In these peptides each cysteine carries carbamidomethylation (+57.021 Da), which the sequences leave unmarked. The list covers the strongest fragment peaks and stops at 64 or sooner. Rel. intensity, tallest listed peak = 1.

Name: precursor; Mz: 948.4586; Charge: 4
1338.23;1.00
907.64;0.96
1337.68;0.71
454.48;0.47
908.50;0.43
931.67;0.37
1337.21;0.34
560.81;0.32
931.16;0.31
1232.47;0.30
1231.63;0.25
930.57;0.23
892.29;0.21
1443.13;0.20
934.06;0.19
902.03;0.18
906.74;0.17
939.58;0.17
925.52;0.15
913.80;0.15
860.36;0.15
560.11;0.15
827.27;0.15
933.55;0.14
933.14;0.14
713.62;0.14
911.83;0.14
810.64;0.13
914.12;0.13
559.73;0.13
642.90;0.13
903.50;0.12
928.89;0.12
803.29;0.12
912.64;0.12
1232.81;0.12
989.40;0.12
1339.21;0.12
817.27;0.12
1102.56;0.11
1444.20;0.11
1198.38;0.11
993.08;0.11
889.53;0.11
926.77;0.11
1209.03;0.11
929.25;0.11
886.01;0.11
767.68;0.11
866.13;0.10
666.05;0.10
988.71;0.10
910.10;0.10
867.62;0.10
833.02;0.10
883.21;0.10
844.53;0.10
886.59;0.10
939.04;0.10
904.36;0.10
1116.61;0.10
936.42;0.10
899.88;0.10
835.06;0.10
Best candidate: SINFHLYNSPSPESEIHYSGSDPNPNPPPSLLQR
Confidence in the match: 0.90
Explained intensity: 28% | Backbone bonds with an ion: 7 of 33 | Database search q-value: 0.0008 | Neutral mass: 3789.805 Da
Ion assignments:
713.62  y6
810.64  y7
907.64  y8
454.48  y8++
560.11  y10++
988.71  y18++
989.40  b8
1231.63  b22++
1337.21  b24++
1443.13  b26++
889.53  y8-H2O
908.50  y8 isotope

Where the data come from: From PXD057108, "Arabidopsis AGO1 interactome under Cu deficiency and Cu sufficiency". The sample derives from Arabidopsis thaliana. Sample details: strain: Col-0; material: seedlings; time: 12 days growth; extract: Strep-Tactin affinity purification of TST-AGO1 complexes. Peptides were produced with trypsin as the protease. Mass spectrometer: Orbitrap Fusion. Fragmentation method: CID. Low-resolution MS/MS; allow 0.5 m/z on fragment masses.